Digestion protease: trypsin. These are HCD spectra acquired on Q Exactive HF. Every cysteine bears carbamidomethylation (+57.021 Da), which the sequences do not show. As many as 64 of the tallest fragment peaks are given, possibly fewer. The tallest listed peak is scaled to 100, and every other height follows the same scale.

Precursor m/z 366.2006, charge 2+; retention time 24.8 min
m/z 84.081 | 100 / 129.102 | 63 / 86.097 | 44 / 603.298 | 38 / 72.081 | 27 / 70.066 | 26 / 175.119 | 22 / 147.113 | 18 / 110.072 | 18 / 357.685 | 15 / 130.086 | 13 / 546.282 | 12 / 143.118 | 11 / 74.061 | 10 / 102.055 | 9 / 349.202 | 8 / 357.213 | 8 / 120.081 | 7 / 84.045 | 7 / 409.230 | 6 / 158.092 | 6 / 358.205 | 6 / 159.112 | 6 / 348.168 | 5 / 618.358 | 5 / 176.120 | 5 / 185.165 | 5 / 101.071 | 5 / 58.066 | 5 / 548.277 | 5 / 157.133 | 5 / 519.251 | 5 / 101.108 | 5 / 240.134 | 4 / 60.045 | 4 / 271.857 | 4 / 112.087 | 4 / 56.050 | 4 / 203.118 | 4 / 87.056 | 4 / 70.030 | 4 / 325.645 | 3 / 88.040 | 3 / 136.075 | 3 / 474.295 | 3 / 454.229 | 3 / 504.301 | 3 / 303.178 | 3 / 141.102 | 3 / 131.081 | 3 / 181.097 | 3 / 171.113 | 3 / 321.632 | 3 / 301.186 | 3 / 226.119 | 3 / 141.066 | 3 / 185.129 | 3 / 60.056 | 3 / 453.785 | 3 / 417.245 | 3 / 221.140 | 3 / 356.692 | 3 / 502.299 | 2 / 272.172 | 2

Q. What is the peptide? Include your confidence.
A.
1) KGGWAGR	0.98

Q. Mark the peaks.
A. 84.081 (imm K-NH3) | 101.108 (a1) | 112.087 (imm R-NH3) | 158.092 (y1-NH3) | 175.119 (y1) | 176.120 (y1 13C) | 226.119 (b3-NH3) | 303.178 (y3) | 357.685 (p-NH3++) | 546.282 (y5) | 603.298 (y6)